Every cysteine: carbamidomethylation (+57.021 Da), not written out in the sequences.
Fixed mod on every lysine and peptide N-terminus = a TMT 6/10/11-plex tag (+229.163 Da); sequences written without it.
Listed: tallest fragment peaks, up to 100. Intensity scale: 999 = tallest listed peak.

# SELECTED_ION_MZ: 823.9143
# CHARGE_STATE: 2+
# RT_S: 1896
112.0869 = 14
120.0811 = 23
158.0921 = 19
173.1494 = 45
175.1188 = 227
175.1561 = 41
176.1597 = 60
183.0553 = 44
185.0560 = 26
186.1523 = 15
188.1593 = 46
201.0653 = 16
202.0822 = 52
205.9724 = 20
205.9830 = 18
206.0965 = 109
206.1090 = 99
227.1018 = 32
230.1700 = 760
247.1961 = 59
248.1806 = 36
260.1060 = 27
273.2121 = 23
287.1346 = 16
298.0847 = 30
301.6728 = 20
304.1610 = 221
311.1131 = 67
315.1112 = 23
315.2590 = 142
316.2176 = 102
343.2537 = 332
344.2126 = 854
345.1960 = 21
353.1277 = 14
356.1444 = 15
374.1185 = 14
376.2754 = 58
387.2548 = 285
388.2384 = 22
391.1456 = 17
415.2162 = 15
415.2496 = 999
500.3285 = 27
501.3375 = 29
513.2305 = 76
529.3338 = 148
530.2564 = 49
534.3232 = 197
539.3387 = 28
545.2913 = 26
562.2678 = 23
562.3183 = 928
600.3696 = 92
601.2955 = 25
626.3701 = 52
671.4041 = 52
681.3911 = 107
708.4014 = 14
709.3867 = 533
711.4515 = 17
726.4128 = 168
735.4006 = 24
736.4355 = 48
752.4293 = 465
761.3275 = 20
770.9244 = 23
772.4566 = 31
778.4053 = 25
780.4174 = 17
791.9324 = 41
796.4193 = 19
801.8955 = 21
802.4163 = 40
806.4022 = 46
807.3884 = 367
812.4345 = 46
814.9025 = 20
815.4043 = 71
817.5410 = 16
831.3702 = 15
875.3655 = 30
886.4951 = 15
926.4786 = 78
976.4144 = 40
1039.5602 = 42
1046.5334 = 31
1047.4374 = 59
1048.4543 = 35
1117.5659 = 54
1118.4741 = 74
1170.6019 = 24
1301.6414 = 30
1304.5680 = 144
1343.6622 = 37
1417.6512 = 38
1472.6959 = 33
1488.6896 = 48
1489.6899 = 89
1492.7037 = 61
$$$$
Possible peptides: {"LWAATNCAPEER": "99%"}
Modifications: only the fixed ones
Formula: C68[13C]4H112N19[15N]O22S
Mass error: +3.3 ppm
Explained intensity: 27%
Cleavages seen: 10 of 11
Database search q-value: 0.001
Protein's organism: Oceanidesulfovibrio marinus
Precursor neutral mass: 1645.814 Da
Order taken from the database: P9-E10
Peak annotations: 230.1700 = intact tag, 343.2537 = b1, 175.1188 = y1, 304.1610 = y2, 529.3338 = b2, 1304.5680 = y11, 315.2590 = a1, 600.3696 = b3, 513.2305 = y4-NH3, 815.4043 = parent-NH3(2+), 1117.5659 = b8, 671.4041 = b4, 530.2564 = y4, 976.4144 = y8, 1343.6622 = b10, 1472.6959 = b11, 772.4566 = b5, 1046.5334 = b7, 875.3655 = y7, 501.3375 = a2, 601.2955 = y5, 761.3275 = y6, 814.9025 = parent-H2O(2+), 158.0921 = y1-NH3, 287.1346 = y2-NH3, 886.4951 = b6, 356.1444 = internal PEE, 112.0869 = imm(R-NH3)

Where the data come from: This one is from Oceanidesulfovibrio marinus. Recorded for this sample: run type: fraction series; strain: CS1; material: cells. Protease: trypsin. Spectra were acquired by HCD fragmentation; the instrument was Q Exactive Plus.